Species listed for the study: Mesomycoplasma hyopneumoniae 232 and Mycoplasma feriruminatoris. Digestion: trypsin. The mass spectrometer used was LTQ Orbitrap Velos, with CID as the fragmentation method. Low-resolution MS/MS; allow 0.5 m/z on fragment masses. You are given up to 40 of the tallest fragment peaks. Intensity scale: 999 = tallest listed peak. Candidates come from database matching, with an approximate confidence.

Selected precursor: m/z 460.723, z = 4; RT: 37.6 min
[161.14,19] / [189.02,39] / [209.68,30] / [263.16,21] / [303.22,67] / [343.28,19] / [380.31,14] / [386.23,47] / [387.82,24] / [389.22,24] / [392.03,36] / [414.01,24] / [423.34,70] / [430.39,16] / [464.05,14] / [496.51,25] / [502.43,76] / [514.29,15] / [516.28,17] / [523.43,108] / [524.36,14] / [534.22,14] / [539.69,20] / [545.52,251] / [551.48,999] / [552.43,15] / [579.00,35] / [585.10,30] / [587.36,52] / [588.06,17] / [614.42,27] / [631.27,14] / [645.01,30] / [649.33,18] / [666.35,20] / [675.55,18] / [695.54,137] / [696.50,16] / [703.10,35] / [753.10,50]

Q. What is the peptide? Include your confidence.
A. STFDTDQEAAIKDDKR
Confidence: very strong, 99%

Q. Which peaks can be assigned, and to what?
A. b2 = 189.02, y3 2+ = 209.68, y2 = 303.22, y6 2+ = 387.82, y13 3+ = 502.43, y9 2+ = 523.43, y14-H2O 3+ = 545.52, y14 3+ = 551.48, y15 3+ = 585.10, y10 2+ = 587.36, y11 2+ = 645.01, y12 2+ = 695.54, y13 2+ = 753.10